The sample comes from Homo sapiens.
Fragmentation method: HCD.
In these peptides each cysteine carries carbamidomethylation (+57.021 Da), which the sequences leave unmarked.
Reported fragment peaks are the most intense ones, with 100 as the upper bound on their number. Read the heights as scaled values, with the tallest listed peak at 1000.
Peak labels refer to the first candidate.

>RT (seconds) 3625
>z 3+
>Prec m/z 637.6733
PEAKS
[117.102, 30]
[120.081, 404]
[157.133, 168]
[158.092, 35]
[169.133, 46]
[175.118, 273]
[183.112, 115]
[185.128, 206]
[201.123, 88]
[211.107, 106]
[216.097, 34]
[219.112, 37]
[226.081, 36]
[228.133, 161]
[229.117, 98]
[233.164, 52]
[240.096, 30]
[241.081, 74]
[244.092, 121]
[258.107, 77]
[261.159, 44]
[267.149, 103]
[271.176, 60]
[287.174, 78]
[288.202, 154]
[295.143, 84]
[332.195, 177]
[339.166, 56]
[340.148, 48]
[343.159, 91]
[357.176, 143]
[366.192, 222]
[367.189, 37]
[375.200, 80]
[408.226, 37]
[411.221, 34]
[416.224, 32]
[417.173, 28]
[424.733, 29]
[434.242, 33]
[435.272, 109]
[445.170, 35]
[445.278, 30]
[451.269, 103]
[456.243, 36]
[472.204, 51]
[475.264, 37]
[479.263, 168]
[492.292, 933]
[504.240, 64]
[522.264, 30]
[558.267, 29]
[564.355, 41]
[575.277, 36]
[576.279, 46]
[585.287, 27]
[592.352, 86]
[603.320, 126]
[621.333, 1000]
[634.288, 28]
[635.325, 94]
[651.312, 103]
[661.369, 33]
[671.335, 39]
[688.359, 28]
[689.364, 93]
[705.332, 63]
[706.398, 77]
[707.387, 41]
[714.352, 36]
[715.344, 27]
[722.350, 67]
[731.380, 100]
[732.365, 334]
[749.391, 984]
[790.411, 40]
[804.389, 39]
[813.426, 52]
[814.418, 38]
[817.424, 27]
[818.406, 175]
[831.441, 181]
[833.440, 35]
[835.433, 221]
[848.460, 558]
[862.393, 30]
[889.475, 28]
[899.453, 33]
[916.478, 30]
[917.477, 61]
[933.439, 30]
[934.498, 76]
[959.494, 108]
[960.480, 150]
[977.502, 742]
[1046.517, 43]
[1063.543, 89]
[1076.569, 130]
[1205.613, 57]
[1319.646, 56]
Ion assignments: 120.08 immonium F, 157.13 a2, 158.09 y1-NH3, 175.12 y1, 185.13 b2, 201.12 internal EV-CO, 211.11 internal EV-H2O, 216.10 internal NE-CO, 219.11 internal AF, 226.08 internal NE-H2O, 228.13 internal LN, 229.12 internal EV, 233.16 internal FL-CO, 240.10 internal QE-H2O, 244.09 internal NE, 258.11 internal QE, 261.16 internal FL, 267.15 internal FF-CO, 271.18 y2-NH3, 288.20 y2, 295.14 internal FF, 332.20 b3, 339.17 internal LNE-H2O, 343.16 internal NEV, 357.18 internal LNE, 366.19 y6-H2O^2, 375.20 y6^2, 408.23 internal FFL, 416.22 y7-NH3^2, 424.73 y7^2, 435.27 y3, 451.27 a4, 456.24 internal LNEV, 472.20 internal NEVE, 475.26 y4-NH3, 479.26 b4, 492.29 y4, 504.24 internal FLNE, 564.36 a5, 592.35 b5, 621.33 y5, 689.36 b6-NH3, 731.38 y6-H2O, 732.37 y6-NH3, 749.39 y6, 790.41 y13^2, 817.42 b7-H2O, 818.41 b7-NH3, 831.44 y7-NH3, 835.43 b7, 848.46 y7, 899.45 y15^2, 917.48 b8-NH3, 934.50 b8, 959.49 y8-H2O, 960.48 y8-NH3, 977.50 y8, 1046.52 b9-NH3, 1063.54 b9, 1076.57 y9, 1205.61 y10, 1319.65 y11
Call: LAFFLNEVEVQEGFLR
Posterior probability: 99%
Monoisotopic mass: 1909.9938 Da
Precursor error: +2.2 ppm
Explained intensity: 85%
Cleavages seen: 15 of 15
From protein: Activating signal cointegrator 1 complex subunit 1 (ASCC1, Q8N9N2)
Position in protein: 165-180
Organism: Homo sapiens
Neutral mass: 1909.998 Da